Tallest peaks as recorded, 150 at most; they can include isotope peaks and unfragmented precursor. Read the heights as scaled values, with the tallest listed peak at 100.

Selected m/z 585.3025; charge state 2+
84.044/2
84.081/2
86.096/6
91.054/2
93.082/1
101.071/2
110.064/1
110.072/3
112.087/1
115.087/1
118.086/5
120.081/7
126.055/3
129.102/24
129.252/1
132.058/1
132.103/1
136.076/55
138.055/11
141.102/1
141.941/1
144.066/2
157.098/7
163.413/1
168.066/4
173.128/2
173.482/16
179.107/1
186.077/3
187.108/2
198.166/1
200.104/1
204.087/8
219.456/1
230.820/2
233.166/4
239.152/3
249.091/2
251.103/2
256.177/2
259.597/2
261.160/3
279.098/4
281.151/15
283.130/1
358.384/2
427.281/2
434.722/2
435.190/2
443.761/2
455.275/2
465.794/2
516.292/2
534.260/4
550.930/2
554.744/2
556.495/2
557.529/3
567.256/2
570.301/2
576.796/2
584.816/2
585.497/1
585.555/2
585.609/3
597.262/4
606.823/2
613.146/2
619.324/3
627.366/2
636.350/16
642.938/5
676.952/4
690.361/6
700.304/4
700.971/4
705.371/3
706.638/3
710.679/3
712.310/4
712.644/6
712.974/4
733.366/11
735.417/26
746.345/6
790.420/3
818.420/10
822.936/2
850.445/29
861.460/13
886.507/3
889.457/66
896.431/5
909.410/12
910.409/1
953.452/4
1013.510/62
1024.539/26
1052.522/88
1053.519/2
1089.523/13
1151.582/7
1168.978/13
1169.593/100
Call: GVYDVRQAYV - 99%
Elemental formula: C53H80N14O16; Error: +2.4 ppm; Intensity explained: 54%; Cleavages seen: 8 of 9; Organism: Homo sapiens; Precursor neutral mass: 1168.590 Da
Peaks accounted for:
m/z 84.044: imm Q-NH3
m/z 101.071: imm Q
m/z 112.087: imm R-NH3
m/z 118.086: y1
m/z 129.102: a2
m/z 136.076: imm Y
m/z 157.098: b2
m/z 200.104: QA internal
m/z 251.103: YD-CO internal
m/z 256.177: VR internal
m/z 279.098: YD internal
m/z 281.151: y2
m/z 435.190: b4
m/z 455.275: VRQA internal
m/z 534.260: b5
m/z 576.796: prec-NH3^2
m/z 619.324: y5-NH3
m/z 636.350: y5
m/z 690.361: b6
m/z 735.417: y6
m/z 790.420: a7
m/z 818.420: b7
m/z 850.445: y7
m/z 861.460: a8
m/z 889.457: b8
m/z 1013.510: y8
m/z 1052.522: b9
m/z 1053.519: b9 iso1

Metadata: The sample analysed here came from Homo sapiens. Sample details: run type: fraction series; strain: SK-N-MC expressing HLA-A*02:01; material: cells; health: Ewing sarcoma; treatment: untreated; extract: HLA class I peptides (bb7.2 immunoprecipitation); fraction: 7. The samples were not digested with a protease. Instrument = Orbitrap Fusion.